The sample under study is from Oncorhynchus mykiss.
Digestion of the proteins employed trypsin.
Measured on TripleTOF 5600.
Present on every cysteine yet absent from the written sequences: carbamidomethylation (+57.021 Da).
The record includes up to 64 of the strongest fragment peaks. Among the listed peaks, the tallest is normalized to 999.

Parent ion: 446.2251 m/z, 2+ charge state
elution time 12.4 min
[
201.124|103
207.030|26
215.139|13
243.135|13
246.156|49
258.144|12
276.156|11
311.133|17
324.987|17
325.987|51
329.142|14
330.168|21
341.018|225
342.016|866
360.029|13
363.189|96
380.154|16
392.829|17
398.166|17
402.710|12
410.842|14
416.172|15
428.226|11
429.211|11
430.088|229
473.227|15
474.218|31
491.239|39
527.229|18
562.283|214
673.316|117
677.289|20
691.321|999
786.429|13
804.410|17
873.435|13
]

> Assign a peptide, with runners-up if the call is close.
SLEAQSEK
ID confidence: 99%

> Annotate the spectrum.
m/z 201.12: b2+
m/z 215.14: int(LE-CO)
m/z 243.14: int(LE)
m/z 258.14: y2-H2O+
m/z 276.16: y2+
m/z 330.17: b3+
m/z 363.19: y3+
m/z 402.71: y7++
m/z 474.22: y4-NH3+
m/z 491.24: y4+
m/z 562.28: y5+
m/z 673.32: y6-H2O+
m/z 691.32: y6+
m/z 804.41: y7+

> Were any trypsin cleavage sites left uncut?
No.

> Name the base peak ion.
The peak at m/z 691.321 is assigned to y6+, which represents the last 6 residues (EAQSEK), charge 1+.